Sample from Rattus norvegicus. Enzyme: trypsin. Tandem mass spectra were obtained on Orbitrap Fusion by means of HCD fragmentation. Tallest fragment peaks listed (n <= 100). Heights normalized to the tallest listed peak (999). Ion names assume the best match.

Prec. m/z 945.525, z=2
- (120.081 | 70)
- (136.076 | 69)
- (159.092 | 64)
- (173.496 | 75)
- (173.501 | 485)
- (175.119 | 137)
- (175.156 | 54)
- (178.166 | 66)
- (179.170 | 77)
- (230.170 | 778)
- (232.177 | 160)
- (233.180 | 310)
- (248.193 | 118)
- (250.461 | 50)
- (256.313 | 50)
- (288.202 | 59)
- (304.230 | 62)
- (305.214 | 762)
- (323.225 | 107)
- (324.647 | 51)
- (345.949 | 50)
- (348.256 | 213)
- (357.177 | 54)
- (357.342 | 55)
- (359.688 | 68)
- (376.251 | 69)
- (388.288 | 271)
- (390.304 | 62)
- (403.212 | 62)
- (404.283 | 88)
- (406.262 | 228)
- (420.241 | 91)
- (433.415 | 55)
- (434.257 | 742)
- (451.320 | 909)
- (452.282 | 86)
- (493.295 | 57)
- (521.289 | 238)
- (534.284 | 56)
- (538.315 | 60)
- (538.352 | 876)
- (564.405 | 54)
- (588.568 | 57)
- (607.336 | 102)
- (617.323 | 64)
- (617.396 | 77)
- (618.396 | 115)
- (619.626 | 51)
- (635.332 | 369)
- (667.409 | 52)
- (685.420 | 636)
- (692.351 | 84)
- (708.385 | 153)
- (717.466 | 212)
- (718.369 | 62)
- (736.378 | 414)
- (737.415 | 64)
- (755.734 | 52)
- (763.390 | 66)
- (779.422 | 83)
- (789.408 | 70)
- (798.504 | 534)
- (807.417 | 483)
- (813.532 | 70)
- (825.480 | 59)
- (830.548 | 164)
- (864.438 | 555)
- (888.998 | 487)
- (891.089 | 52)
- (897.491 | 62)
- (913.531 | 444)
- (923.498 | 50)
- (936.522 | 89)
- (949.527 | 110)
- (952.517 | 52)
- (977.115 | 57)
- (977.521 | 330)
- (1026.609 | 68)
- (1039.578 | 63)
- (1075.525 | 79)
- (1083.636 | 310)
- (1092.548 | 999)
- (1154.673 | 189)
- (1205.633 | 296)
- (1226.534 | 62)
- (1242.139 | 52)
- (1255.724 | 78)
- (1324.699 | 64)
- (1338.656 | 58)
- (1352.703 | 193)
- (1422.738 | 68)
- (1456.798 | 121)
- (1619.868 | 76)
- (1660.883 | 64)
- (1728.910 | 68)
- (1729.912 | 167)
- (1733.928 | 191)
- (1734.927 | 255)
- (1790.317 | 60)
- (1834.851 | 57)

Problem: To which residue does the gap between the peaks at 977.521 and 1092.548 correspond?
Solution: Delta = 115.027; match: aspartate (D) (residue mass 115.027).

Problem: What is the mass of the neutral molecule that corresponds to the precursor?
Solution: 1889.035 Da, calculated as (m/z − 1.00728) × 2.

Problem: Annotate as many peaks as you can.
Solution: y1+ +K[+304.2071] = 451.32 | y2+ +S = 538.35 | y3+ +F = 685.42 | y4+ +I = 798.50 | y5+ +D = 913.53 | y6+ +I = 1026.61 | y7+ +G = 1083.64 | y8+ +A = 1154.67 | y9+ +T = 1255.72 | y11+ +SN = 1456.80 | b1+ +[+304.2071]-E = 434.26 | b2+ +S = 521.29 | b3+ +N = 635.33 | b4+ +T = 736.38 | b5+ +A = 807.42 | b6+ +G = 864.44 | b7+ +I = 977.52 | b8+ +D = 1092.55 | b9+ +I = 1205.63 | b10+ +F = 1352.70 | y3-H2O+ = 667.41 | b3-H2O+ = 617.32 | b4-H2O+ = 718.37 | b5-H2O+ = 789.41 | b8-NH3+ = 1075.53 | a1+ = 406.26 | a2+ = 493.30 | a3+ = 607.34 | a4+ = 708.39 | a5+ = 779.42 | a7+ = 949.53 | a10+ = 1324.70 | precursor-H2O++ = 936.52 | internal AGID = 357.18 | imm F = 120.08 | cleaved tag = 305.21

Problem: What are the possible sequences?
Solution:
1. [+304.2071]-ESNTAGIDIFSK[+304.2071] (0.99)

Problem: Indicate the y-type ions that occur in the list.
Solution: y1, y2, y3, y4, y5, y6, y7, y8, y9 and y11.

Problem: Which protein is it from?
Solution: Chloride intracellular channel protein 5 (Clic5, Q9EPT8), residues 110 to 121.